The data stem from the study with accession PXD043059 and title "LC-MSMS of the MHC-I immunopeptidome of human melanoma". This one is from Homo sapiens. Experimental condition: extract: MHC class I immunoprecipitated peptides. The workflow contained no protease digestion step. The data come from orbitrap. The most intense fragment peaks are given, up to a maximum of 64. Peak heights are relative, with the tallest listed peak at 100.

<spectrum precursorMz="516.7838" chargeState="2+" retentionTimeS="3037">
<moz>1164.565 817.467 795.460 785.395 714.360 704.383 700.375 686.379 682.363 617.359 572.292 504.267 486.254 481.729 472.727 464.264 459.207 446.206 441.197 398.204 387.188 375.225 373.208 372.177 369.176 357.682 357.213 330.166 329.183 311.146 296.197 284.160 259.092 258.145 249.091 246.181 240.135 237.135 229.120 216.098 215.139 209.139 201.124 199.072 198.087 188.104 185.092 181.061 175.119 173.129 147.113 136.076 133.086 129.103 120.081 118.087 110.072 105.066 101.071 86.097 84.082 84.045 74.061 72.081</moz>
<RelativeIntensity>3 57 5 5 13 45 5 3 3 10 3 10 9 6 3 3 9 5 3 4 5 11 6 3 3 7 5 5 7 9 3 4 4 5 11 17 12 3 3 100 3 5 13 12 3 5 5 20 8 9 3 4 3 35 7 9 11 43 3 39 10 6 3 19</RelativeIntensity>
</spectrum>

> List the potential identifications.
  SQISIEEKV: 99%

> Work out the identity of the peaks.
[(72.081, "imm(V)"), (84.045, "imm(E-18)"), (84.082, "imm(K-17)"), (86.097, "imm(L/I)"), (101.071, "imm(Q)"), (118.087, "y1"), (173.129, "IS-28 internal"), (188.104, "a2"), (198.087, "b2-18"), (199.072, "b2-17"), (201.124, "IS internal"), (216.098, "b2"), (240.135, "EK-18 internal"), (246.181, "y2"), (258.145, "EK internal"), (259.092, "EE internal"), (329.183, "b3"), (330.166, "SIE internal"), (357.213, "y3-18"), (369.176, "EEK-18 internal"), (372.177, "IEE internal"), (375.225, "y3"), (387.188, "EEK internal"), (398.204, "b4-18"), (459.207, "SIEE internal"), (464.264, "y8-18^2"), (486.254, "y4-18"), (504.267, "y4"), (686.379, "y6-18"), (704.383, "y6"), (817.467, "y7")]

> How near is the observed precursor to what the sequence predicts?
By calculation the m/z is 516.7822, which means an error of +3.1 ppm.